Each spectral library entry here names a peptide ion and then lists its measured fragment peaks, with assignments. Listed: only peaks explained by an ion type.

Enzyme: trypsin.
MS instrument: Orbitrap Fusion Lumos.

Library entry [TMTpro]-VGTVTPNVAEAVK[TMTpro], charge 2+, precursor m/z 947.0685
305.214 17 cleaved tag
311.170 7 int. PNV
376.287 22 a1
404.283 60 b1
451.320 74 y1
461.304 15 b2
511.249 7 int. PNVAE
550.388 35 y2
562.351 38 b3
621.424 40 y3
633.426 15 a4
643.408 10 b4-H2O
661.419 51 b4
734.474 8 a5
744.458 11 b5-H2O
750.467 22 y4
762.467 100 b5
821.503 35 y5
920.575 10 y6
938.061 18 precursor-H2O^2+
973.564 15 b7
1072.634 23 b8
1131.667 83 y8
1143.672 14 b9
1232.713 30 y9
1272.707 16 b10
1331.791 9 y10
1343.747 15 b11
1442.812 21 b12
1489.849 27 y12
Confidence in the match: very strong

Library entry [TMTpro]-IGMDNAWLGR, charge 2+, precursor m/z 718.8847
175.119 38 y1
305.214 31 cleaved tag
418.299 31 b1
475.317 11 b2
602.342 12 y5
716.381 100 y6
721.387 15 b4
835.431 12 b5
878.469 10 a6
906.469 28 b6
1019.472 37 y9
Confidence in the match: very strong

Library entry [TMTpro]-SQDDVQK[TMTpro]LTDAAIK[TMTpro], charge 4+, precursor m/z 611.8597
305.214 21 cleaved tag
392.246 11 b1
451.319 98 y1
520.304 15 b2
561.367 14 int. QK[TMTpro]
564.404 49 y2
635.333 12 b3
635.439 21 y3
705.396 74 b7^2+
706.480 9 y4
750.358 100 b4
761.937 13 b8^2+
762.464 10 int. K[TMTpro]LTD
821.507 14 y5
849.425 29 b5
869.977 10 b10^2+
905.488 12 b11^2+
922.553 9 y6
941.013 8 b12^2+
Confidence in the match: very strong

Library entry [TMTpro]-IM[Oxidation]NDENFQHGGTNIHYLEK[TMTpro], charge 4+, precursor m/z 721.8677
110.071 92 H immonium
390.303 15 a1
418.298 36 b1
451.319 70 y1
497.286 20 y5^2+
562.352 17 y2-H2O
580.361 94 y2
689.879 24 y9^2+
693.446 100 y3
718.396 23 y10^2+
730.402 19 b4-CH4SO
786.925 30 y11^2+
794.401 18 b4
856.508 67 y4
881.398 16 b13-NH3^2+
889.904 57 b13^2+
923.443 19 b5
946.448 31 b14^2+
993.569 21 y5
1037.488 15 b6
Confidence in the match: very strong